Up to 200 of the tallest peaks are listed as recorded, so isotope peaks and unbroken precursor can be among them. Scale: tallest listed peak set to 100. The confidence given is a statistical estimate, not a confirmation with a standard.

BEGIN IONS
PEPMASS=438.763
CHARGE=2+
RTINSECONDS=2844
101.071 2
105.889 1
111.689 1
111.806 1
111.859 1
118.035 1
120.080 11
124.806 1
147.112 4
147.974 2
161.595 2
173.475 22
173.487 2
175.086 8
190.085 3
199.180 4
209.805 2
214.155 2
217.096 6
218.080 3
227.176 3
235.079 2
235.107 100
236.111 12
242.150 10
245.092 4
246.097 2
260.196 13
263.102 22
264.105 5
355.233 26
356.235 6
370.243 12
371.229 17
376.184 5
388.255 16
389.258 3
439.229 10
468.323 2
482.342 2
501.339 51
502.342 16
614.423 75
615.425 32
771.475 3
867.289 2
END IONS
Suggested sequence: DFLIQLK - 98%
Modifications: none | Chemical formula: C42H69N9O11 | Matched intensity: 85% | Bonds covered: 5 of 6 | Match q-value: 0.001 | Protein: Nuclear export receptor Crm1 (crm1, B6K0G5) | Species: Schizosaccharomyces japonicus | Neutral mass: 875.511 Da | Residues the ladder does not order: D1-F2
Peak labels:
* 147.112 = y1
* 260.196 = y2
* 388.255 = y3
* 501.339 = y4
* 614.423 = y5
* 263.102 = b2
* 376.184 = b3
* 370.243 = y3-H2O
* 371.229 = y3-NH3
* 245.092 = b2-H2O
* 235.107 = a2
* 199.180 = int(LI-CO)
* 214.155 = int(IQ-CO)
* 227.176 = int(LI)
* 242.150 = int(IQ)
* 355.233 = int(LIQ)
* 101.071 = imm. Q
* 120.080 = imm. F
* 236.111 = a2 isotope
* 264.105 = b2 isotope
* 356.235 = int(LIQ) isotope
* 389.258 = y3 isotope
* 502.342 = y4 isotope
* 615.425 = y5 isotope

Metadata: Sample source (organism): Schizosaccharomyces japonicus. The sample: material: vegetative cells; genotype: Pab2-TurboID fusion; treatment: bait: Pab2-TurboID proximity labeling; extract: streptavidin enrichment of biotinylated proteins. The protease used was trypsin. Note that the data were acquired on Orbitrap Fusion with HCD fragmentation.